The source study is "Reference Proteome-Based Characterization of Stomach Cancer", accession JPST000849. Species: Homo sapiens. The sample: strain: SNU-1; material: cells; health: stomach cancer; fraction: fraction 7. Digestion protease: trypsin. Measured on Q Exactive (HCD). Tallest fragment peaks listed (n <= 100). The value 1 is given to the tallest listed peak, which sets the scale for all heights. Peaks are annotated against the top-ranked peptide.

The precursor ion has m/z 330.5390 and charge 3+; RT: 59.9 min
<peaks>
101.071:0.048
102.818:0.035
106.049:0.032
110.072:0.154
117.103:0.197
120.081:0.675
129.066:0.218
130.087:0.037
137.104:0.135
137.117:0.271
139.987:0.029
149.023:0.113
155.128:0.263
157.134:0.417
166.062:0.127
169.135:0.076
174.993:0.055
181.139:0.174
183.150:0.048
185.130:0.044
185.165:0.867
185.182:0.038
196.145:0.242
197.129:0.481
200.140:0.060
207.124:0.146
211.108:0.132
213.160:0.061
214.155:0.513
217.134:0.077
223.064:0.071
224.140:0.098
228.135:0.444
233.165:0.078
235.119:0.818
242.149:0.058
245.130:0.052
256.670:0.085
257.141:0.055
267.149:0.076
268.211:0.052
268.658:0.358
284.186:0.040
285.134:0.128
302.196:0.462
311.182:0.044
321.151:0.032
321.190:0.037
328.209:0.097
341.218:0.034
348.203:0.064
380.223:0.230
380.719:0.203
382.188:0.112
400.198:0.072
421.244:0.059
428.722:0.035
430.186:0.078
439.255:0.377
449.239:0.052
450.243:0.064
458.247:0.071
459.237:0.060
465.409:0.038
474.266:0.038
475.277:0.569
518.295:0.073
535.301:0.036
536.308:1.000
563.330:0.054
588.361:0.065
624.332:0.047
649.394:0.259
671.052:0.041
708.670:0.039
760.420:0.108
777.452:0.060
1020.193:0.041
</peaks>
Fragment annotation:
* 155.13 = y1 +K(+8)
* 302.20 = y2 +F
* 439.26 = y3 +H
* 536.31 = y4 +P
* 268.66 = y4++
* 649.39 = y5 +I
* 217.13 = y5+++
* 777.45 = y6 +Q
* 213.16 = b2 +LV
* 341.22 = b3 +Q
* 137.12 = y1-H2O
* 284.19 = y2-H2O
* 421.24 = y3-H2O
* 518.30 = y4-H2O
* 760.42 = y6-NH3
* 380.72 = y6-NH3++
* 185.17 = a2
* 348.20 = internal IPH
* 382.19 = internal PHF
* 101.07 = immonium Q
* 110.07 = immonium H
* 120.08 = immonium F
Peptide call: LVQIPHFK(+8)
Estimated probability: 0.99
Other possibilities: none close
Mods: a heavy SILAC label on K8; Bonds covered: 6 of 7; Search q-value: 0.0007; Protein's organism: Homo sapiens; Precursor neutral mass: 988.595 Da; Residues whose order the peaks leave open: L1-V2